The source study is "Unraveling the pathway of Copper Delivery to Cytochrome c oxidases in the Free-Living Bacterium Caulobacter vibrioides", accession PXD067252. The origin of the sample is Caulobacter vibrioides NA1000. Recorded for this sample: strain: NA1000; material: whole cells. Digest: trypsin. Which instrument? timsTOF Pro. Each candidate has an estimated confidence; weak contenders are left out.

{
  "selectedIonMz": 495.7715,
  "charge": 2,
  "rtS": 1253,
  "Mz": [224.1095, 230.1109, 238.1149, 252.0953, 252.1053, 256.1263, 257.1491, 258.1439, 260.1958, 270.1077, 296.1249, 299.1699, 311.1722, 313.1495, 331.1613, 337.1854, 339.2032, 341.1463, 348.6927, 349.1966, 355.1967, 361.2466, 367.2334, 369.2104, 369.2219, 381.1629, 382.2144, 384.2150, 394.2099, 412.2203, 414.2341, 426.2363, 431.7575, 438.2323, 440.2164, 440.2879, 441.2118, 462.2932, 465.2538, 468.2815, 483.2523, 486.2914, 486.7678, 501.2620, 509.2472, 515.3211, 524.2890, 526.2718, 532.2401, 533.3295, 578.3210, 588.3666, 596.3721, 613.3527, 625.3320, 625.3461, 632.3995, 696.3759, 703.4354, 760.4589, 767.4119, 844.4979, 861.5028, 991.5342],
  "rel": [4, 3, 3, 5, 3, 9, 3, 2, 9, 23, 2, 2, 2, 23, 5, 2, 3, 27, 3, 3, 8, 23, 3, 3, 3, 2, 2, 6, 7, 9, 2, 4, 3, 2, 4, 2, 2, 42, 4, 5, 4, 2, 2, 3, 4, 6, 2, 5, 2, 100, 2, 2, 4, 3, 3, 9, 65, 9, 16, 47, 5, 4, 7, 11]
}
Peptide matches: {"ETGAVATTLK": 0.90}
Mods: none
Protein: Two-component response regulator (CCNA_02845, A0A0H3CD88)
Measured neutral mass: 989.528 Da
Ion assignments:
y5 533.3295
y6 632.3995
y8 760.4589
y4 462.2932
b4-H2O 341.1463
y3 361.2466
b3-H2O 270.1077
y7 703.4354
y2 260.1958
y9 861.5028
y5-H2O 515.3211
b5-H2O 440.2164
int GAVA 299.1699
prec-H2O^2 486.7678